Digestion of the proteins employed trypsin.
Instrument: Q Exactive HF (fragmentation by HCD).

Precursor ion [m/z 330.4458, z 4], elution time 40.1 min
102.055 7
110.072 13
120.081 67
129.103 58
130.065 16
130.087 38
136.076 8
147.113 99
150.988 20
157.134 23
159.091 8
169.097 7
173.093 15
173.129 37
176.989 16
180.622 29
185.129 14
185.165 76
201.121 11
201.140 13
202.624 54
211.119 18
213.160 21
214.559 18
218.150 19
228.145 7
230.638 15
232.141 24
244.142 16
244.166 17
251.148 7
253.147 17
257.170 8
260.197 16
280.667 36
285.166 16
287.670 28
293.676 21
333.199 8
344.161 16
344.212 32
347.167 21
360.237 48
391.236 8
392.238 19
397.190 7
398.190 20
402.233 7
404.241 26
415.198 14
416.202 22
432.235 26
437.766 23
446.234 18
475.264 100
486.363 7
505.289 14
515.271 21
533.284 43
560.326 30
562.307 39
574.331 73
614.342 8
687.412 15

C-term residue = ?
K (lysine).

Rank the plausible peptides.
ARGFTVIVDGRK
How sure: 0.99
Not ruled out: none

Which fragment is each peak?
147.113,y(1) +K
360.237,y(3) +GR
180.622,y(3)^2
475.264,y(4) +D
159.091,y(4)^3
574.331,y(5) +V
287.670,y(5)^2
687.412,y(6) +I
344.212,y(6)^2
228.145,b(2) +AR
285.166,b(3) +G
432.235,b(4) +F
533.284,b(5) +T
129.103,y(1)-H2O
130.087,y(1)-NH3
211.119,b(2)-NH3
515.271,b(5)-H2O
614.342,b(6)-H2O
257.170,a(3)
404.241,a(4)
505.289,a(5)
173.129,int(TV-CO)
185.165,int(VI-CO)
201.121,int(TV)
213.160,int(VI)
120.081,immonium F

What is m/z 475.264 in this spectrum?
m/z 475.264 is y(4): the last 4 residues (DGRK), charge 1+.

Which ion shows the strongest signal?
m/z 475.264 is identified as y(4), representing the last 4 residues (DGRK), charge 1+.

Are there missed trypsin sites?
Yes, 2: after R2 and R11.

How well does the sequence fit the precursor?
That is an error of +1.8 ppm, since the calculated m/z is 330.4452.